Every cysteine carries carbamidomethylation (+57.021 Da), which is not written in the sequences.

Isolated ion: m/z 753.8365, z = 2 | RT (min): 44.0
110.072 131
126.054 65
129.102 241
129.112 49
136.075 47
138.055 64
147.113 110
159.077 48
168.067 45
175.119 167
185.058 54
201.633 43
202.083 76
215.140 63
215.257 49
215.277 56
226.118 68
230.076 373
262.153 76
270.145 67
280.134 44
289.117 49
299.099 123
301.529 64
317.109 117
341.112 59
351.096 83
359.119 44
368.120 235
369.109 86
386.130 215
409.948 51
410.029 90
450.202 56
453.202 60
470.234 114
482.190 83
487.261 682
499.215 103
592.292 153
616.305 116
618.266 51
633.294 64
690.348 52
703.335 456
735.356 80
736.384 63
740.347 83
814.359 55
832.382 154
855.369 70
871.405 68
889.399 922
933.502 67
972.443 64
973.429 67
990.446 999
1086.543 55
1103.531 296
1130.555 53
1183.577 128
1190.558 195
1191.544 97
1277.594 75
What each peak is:
ion	m/z
y1	175.119
y2	262.153
y4	487.261
y5	616.305
y6	703.335
y7	832.382
y8	889.399
y9	990.446
y10	1103.531
y11	1190.558
y12	1277.594
b2	230.076
b3	317.109
b6	618.266
y4-NH3	470.234
y7-H2O	814.359
y9-H2O	972.443
y9-NH3	973.429
b3-H2O	299.099
b4-H2O	386.130
b5-H2O	499.215
a2	202.083
a3	289.117
internal-TG	159.077
internal-LT	215.140
internal-PQ	226.118
R immonium	129.112
Call: DNSSLTGESEPQSR
Confidence: almost certain, 99%
Elemental formula: C58H95N19O28; Error: -0.6 ppm; Backbone bonds with an ion: 11 of 13; Observed mass: 1505.658 Da; Specificity: one end was not made by the enzyme; Order not shown by the fragments: D1-N2, P11-Q12

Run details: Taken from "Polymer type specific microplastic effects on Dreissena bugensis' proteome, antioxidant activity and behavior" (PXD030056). The material is from Dreissena rostriformis bugensis. Sample details: material: digestive gland. The protease here was trypsin. The mass spectrometer was Q Exactive HF-X.